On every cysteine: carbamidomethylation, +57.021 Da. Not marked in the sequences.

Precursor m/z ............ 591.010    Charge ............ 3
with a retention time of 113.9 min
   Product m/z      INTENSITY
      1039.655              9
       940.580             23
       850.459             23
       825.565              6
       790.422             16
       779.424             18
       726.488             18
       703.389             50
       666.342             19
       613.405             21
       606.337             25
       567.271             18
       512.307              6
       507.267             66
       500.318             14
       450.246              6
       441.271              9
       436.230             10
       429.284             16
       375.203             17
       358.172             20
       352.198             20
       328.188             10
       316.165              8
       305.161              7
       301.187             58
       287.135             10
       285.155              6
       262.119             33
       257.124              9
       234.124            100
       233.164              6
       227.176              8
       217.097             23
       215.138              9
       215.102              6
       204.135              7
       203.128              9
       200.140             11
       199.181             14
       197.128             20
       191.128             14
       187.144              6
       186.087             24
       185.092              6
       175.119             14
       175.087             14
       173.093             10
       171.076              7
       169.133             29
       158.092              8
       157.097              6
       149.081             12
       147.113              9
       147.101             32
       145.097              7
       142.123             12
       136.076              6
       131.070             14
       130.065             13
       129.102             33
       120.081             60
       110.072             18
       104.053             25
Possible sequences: {"NFITANAVDVILAKPGK": 0.99}
Chemical formula: C81H135N21O23
Share of listed intensity explained: 42%
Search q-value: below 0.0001
From protein: Uncharacterized protein (CHLRE_09g393954v5, A8J098)
Organism: Chlamydomonas reinhardtii
Measured neutral mass: 1770.008 Da
Labelled peaks: a2 234.124, Imm-F 120.081, y3 301.187, b2 262.119, y1-H2O 129.102, y9 940.580, y6 613.405, b3-NH3 358.172, y7 726.488, b3 375.203, y4 429.284, y5 500.318, int TAN 287.135, int DVI 328.188, y10 1039.655, int DVIL 441.271, y1 147.113, int ANA 257.124, y2 204.135, y8 825.565, int NAV 285.155

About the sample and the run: Source organism: Chlamydomonas reinhardtii. Recorded for this sample: strain: 21gr (CC-1690, mt+); genotype: wild type; material: cilia. Protease: trypsin. Setup: Q Exactive HF, HCD.